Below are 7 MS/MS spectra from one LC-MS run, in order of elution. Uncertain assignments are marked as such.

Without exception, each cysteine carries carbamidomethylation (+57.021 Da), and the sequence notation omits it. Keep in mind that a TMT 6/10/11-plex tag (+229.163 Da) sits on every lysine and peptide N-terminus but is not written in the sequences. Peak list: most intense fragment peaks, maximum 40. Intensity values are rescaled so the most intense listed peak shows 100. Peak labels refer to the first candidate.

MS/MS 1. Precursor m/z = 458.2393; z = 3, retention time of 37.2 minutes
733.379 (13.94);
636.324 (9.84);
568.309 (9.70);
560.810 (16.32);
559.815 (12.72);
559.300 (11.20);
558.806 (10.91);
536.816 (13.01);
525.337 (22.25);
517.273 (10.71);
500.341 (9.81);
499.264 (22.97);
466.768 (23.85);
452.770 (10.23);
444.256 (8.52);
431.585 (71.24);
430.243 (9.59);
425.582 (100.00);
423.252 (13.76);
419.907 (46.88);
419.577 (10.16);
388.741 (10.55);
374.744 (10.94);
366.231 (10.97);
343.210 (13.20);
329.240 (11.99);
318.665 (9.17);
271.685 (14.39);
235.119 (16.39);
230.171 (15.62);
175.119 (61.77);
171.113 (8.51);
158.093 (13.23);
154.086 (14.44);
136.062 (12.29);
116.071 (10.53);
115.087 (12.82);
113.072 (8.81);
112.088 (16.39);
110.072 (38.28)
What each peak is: 175.119 is y1, 343.210 is y3, 430.243 is y4, 329.240 is b1, 271.685 is b3++, 388.741 is b5++, 158.093 is y1-NH3, 499.264 is y5-H3PO4, 636.324 is y6-H3PO4, 318.665 is y6-H3PO4++, 733.379 is y7-H3PO4, 525.337 is b3-NH3, 423.252 is b6-H3PO4++, 466.768 is b7-H3PO4++, 425.582 is p-H3PO4+++, 235.119 is int(PH), 110.072 is immonium H, 112.088 is immonium R-NH3, 230.171 is tag ion
Likeliest peptide: VGRPHS(+79.97)SPAR
Conf.: 95%

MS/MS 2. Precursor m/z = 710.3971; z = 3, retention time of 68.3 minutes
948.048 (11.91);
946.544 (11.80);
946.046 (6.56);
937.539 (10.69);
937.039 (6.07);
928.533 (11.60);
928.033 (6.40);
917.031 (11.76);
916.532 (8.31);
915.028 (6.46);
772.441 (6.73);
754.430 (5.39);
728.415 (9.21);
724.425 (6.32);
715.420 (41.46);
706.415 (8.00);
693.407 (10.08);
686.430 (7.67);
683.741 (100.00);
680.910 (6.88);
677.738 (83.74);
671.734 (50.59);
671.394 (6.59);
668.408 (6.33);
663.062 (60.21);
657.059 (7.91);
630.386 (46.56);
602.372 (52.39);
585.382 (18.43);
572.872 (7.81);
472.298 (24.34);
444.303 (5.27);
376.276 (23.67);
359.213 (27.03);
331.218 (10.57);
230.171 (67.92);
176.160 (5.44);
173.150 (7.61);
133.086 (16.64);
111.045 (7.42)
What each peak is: 376.276 is y1, 602.372 is y3, 359.213 is b1, 472.298 is b2, 585.382 is b3, 686.430 is b4, 572.872 is b6++, 630.386 is b7++, 680.910 is b8++, 671.394 is y4-H3PO4, 772.441 is y5-H3PO4, 715.420 is b9-H3PO4++, 331.218 is a1, 444.303 is a2, 677.738 is p-H3PO4+++, 230.171 is tag ion
Likeliest peptide: ELITTKDTS(+79.97)PEK
Conf.: 98%

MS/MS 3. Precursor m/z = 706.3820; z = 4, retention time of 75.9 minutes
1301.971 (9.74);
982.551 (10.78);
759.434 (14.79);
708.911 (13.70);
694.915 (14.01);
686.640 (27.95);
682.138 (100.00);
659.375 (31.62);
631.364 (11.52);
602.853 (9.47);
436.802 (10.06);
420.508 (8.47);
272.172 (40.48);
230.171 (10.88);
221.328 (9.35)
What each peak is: 272.172 is y2, 659.375 is b9++, 708.911 is b10++, 759.434 is b11++, 982.551 is y9-H3PO4, 230.171 is tag ion
Likeliest peptide: ALKESSEGGVTPQPPPRPPS(+79.97)PR
Conf.: 60%

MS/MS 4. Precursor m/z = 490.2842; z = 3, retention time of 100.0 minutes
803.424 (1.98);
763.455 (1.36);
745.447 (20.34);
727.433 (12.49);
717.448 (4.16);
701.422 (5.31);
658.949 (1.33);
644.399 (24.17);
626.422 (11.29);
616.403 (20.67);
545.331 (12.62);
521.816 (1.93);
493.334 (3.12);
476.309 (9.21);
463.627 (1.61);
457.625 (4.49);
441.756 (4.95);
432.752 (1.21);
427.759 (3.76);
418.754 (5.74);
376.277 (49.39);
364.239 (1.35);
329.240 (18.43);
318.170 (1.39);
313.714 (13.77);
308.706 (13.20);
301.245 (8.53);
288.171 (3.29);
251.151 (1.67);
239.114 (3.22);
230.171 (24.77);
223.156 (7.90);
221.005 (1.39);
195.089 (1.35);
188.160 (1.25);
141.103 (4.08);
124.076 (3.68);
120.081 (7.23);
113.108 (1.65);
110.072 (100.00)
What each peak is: 376.277 is y1, 626.422 is y3, 313.714 is y3++, 364.239 is y4++, 329.240 is b1, 476.309 is b2, 521.816 is y7-H3PO4++, 545.331 is b3-H3PO4, 644.399 is b4-H3PO4, 745.447 is b5-H3PO4, 441.756 is b6-H3PO4++, 301.245 is a1, 457.625 is p-H3PO4+++, 223.156 is int(HI-CO), 239.114 is int(TH), 251.151 is int(HI), 110.072 is immonium H, 120.081 is immonium F, 230.171 is tag ion
Likeliest peptide: VFS(+79.97)VTHIK
Conf.: 99%

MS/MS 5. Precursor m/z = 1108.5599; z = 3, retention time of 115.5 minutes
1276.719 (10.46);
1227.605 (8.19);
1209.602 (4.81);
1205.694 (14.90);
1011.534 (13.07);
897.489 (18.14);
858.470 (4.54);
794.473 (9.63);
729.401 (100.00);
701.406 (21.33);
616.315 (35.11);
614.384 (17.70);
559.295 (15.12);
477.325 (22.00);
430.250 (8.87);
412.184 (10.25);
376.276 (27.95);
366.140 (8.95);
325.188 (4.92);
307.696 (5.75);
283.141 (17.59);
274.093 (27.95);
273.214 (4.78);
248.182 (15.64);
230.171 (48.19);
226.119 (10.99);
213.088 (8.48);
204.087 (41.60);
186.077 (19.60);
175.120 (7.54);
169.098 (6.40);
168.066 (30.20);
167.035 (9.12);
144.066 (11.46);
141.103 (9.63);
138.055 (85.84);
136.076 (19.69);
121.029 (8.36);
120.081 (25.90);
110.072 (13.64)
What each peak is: 376.276 is y1, 477.325 is y2, 614.384 is y3, 307.696 is y3++, 858.470 is y5, 430.250 is b2, 559.295 is b3, 616.315 is b4, 729.401 is b5, 897.489 is b7, 1011.534 is b8, 1227.605 is b10, 794.473 is y5-CH4SO, 1209.602 is b10-H2O, 273.214 is a1, 701.406 is a5, 141.103 is int(PA-CO), 169.098 is int(PA), 283.141 is int(PAN), 412.184 is int(PANE), 110.072 is immonium H, 120.081 is immonium F, 230.171 is tag ion
Likeliest peptide: AEEGLPANESFLNGNLAGATLS(+79.97)PM(+15.99)HTK
Conf.: 70%
Could also be: AEEGLPANESFLNGNLAGAT(+79.97)LSPM(+15.99)HTK, probability 15%

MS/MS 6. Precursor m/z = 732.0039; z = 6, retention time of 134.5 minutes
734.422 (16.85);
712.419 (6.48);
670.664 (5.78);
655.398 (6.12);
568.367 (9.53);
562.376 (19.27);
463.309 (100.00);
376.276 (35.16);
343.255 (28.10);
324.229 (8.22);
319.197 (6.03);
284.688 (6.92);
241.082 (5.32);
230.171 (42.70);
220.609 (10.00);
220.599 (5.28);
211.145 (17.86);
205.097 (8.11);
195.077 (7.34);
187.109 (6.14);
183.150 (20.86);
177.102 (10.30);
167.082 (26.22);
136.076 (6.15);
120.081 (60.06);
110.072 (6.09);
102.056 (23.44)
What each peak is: 376.276 is y1, 463.309 is y2, 562.376 is y3, 734.422 is y5, 343.255 is b1, 568.367 is b3, 655.398 is b4, 712.419 is b5, 177.102 is int(GF-CO), 183.150 is int(IP-CO), 187.109 is int(VS), 205.097 is int(GF), 211.145 is int(IP), 324.229 is int(PLL), 102.056 is immonium E, 120.081 is immonium F, 230.171 is tag ion
Likeliest peptide: LPQSGSQSSM(+15.99)IPSPPEDDEEEDNDEPLLS(+79.97)GFGDVSK
Conf.: 25%
Could also be: LPQSGSQSSM(+15.99)IPS(+79.97)PPEDDEEEDNDEPLLSGFGDVSK, probability 20%; LPQSGS(+79.97)QSSM(+15.99)IPSPPEDDEEEDNDEPLLSGFGDVSK, probability 5%

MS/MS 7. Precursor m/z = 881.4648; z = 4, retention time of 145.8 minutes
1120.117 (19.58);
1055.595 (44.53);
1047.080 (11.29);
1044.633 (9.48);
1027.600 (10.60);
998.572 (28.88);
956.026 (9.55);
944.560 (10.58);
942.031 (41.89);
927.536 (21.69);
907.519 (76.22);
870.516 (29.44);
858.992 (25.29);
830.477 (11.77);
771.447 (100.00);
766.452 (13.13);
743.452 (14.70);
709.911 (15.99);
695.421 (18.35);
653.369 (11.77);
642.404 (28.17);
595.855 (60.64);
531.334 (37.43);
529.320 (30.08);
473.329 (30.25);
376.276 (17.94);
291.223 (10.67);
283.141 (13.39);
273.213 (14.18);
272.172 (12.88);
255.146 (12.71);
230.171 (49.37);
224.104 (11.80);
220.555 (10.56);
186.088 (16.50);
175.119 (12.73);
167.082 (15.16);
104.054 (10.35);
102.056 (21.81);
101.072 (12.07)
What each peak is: 175.119 is y1, 272.172 is y2, 695.421 is y6, 531.334 is y9++, 595.855 is y10++, 653.369 is y11++, 709.911 is y12++, 766.452 is y13++, 830.477 is y14++, 858.992 is y15++, 907.519 is y16++, 529.320 is b3, 642.404 is b4, 771.447 is b5, 870.516 is b6, 927.536 is b7, 1055.595 is b8, 255.146 is y2-NH3, 1044.633 is y9-NH3, 942.031 is y17-H3PO4++, 998.572 is y18-H3PO4++, 1120.117 is y20-H3PO4++, 743.452 is a5, 1027.600 is a8, 186.088 is int(GQ), 283.141 is int(PGQ), 101.072 is immonium Q, 102.056 is immonium E, 104.054 is immonium M, 230.171 is tag ion
Likeliest peptide: IGELEVGQMENIS(+79.97)PGQIIDEPIRPVNIPR
Conf.: 99%

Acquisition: Taxonomy: Mus musculus. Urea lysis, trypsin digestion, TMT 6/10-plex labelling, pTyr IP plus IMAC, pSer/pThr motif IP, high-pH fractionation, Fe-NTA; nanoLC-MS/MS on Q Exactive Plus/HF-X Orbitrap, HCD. Conditions of this sample: method: TMT labelled, phosphopeptide enrichment, LC-MS/MS. Digestion protease: trypsin. Acquired with HCD fragmentation.